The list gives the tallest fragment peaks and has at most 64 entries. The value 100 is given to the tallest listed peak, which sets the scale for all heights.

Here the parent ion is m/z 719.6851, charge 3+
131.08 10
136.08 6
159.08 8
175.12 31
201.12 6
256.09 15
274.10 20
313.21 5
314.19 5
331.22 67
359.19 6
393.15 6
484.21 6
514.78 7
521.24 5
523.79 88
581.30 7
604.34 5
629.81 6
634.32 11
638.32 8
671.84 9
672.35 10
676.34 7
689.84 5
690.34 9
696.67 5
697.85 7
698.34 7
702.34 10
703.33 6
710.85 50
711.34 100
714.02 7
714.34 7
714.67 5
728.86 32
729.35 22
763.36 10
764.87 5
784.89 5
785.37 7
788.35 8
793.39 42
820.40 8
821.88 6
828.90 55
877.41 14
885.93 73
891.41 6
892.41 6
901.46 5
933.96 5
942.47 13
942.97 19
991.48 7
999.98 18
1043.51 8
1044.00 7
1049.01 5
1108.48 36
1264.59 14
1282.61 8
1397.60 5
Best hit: ASDLNAENSGRPPEDRETAK
How sure: 90%
Next best: -
Modified residues: none
Chemical formula: C86H141N29O36
Precursor mass error: +11.1 ppm
Bonds covered: 9 of 19
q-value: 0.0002
Protein match: Peptide chain release factor 3 (prfC, A0A8S0Y386)
Residues: 3-22
Protein's organism: Acididesulfobacillus acetoxydans
Order taken from the database: S9-D15, R16-K20
Annotation: 131.08 is a2, 159.08 is b2, 201.12 is y2-NH3, 256.09 is b3-H2O, 274.10 is b3, 484.21 is b5-NH3, 604.34 is y5, 671.84 is y12++, 672.35 is y12++ M+1, 702.34 is y6-NH3, 728.86 is y13++, 793.39 is y14++, 820.40 is y15-NH3++, 828.90 is y15++, 877.41 is y16-NH3++, 885.93 is y16++, 933.96 is y17-NH3++, 942.47 is y17++, 942.97 is y17++ M+1, 991.48 is y18-NH3++, 999.98 is y18++, 1043.51 is y19++
Likely interfering peptide: YNDKLEETDRR (2+, m/z 719.85): 175.12 is y1, 331.22 is y2, 521.24 is b4, 634.32 is b5, 676.34 is y5, 763.36 is b6, 892.41 is b7, 1108.48 is b9, 1264.59 is b10

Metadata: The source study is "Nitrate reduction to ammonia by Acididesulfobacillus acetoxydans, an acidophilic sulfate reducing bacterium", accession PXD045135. The sample derives from Acididesulfobacillus acetoxydans. Conditions of this sample: strain: DSM 29876; material: cells; medium: anoxic basal medium with glycerol and yeast extract; time: mid-exponential phase; treatment: nitrate as electron acceptor (20 mM nitrate). Protein digestion was performed with trypsin. Instrument used: Orbitrap Exploris 480. Fragmentation used: HCD.